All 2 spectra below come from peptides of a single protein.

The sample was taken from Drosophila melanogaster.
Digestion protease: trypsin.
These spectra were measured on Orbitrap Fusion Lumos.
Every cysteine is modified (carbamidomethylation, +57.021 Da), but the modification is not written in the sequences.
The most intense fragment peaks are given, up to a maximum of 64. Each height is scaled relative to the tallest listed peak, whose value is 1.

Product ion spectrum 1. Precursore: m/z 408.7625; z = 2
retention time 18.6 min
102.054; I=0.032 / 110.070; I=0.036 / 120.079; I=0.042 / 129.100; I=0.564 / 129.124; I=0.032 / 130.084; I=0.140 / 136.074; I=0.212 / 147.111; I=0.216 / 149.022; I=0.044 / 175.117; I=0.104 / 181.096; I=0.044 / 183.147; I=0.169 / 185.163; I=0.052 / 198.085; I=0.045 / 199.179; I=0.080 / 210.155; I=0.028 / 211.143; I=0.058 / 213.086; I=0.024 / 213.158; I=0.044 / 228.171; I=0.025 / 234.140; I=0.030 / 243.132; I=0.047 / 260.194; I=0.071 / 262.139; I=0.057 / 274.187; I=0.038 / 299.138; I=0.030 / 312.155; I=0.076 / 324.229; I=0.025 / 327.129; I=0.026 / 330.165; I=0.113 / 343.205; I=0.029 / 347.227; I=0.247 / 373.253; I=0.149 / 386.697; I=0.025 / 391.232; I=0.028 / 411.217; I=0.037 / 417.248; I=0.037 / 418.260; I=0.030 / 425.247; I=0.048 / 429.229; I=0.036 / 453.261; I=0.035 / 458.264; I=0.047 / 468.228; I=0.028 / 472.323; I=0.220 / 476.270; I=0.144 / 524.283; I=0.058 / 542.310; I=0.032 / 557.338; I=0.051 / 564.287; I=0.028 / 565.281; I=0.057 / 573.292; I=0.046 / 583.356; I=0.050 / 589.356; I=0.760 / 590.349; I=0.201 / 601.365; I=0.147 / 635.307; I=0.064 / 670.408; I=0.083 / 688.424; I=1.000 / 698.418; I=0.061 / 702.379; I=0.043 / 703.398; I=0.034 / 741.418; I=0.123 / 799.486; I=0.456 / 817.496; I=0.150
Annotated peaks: {"147.111": "y1 +K", "260.194": "y2 +L", "347.227": "y3 +S", "476.270": "y4 +E", "589.356": "y5 +L", "688.424": "y6 +V", "228.171": "b2 +KV", "557.338": "b5 +LES", "670.408": "b6 +L", "129.100": "y1-H2O", "130.084": "y1-NH3", "458.264": "y4-H2O", "211.143": "b2-NH3", "324.229": "b3-NH3", "185.163": "VL-CO internal", "213.158": "VL internal", "243.132": "LE internal", "312.155": "LES-H2O internal", "330.165": "LES internal", "429.229": "VLES internal", "102.054": "imm(E)"}
Interpretation: KVLESLK
How sure: very strong

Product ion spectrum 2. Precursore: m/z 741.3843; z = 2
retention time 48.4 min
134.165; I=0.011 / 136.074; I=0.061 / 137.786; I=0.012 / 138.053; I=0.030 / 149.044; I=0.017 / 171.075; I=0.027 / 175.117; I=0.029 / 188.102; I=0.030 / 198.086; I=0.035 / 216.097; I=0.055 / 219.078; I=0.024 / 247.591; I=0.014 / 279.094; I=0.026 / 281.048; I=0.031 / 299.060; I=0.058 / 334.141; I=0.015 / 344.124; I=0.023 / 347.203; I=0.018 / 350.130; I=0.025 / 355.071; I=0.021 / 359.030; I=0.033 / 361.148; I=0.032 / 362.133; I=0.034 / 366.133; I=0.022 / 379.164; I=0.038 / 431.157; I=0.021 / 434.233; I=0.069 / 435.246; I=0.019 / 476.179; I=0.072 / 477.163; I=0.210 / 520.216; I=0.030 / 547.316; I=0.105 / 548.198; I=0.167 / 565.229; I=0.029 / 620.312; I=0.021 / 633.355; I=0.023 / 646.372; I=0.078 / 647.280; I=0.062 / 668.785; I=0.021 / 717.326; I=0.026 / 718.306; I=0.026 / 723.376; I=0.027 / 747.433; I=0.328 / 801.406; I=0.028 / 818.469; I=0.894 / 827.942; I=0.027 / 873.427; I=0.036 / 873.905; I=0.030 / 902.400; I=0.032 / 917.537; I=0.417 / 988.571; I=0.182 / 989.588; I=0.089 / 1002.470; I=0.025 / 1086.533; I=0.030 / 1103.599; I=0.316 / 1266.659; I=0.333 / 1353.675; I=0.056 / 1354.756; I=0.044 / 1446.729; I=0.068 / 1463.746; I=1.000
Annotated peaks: {"175.117": "y1 +R", "347.203": "y3 +TA", "434.233": "y4 +S", "547.316": "y5 +I", "747.433": "y7 +TV", "818.469": "y8 +A", "917.537": "y9 +V", "988.571": "y10 +A", "1103.599": "y11 +D", "1266.659": "y12 +Y", "216.097": "b2 +QS", "379.164": "b3 +Y", "198.086": "b2-H2O", "361.148": "b3-H2O", "362.133": "b3-NH3", "476.179": "b4-H2O", "477.163": "b4-NH3", "548.198": "b5-NH3", "718.306": "b7-NH3", "188.102": "a2", "279.094": "YD internal", "350.130": "YDA internal", "136.074": "imm(Y)"}
Interpretation: QSYDAVATVISTAR
How sure: very strong

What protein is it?
Dynactin subunit 2 (DCTN2-p50, Q7K2D2).

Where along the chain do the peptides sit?
QSYDAVATVISTAR (132-145), KVLESLK (146-152).

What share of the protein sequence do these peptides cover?
Coverage by residue: 21 of 380 (6%).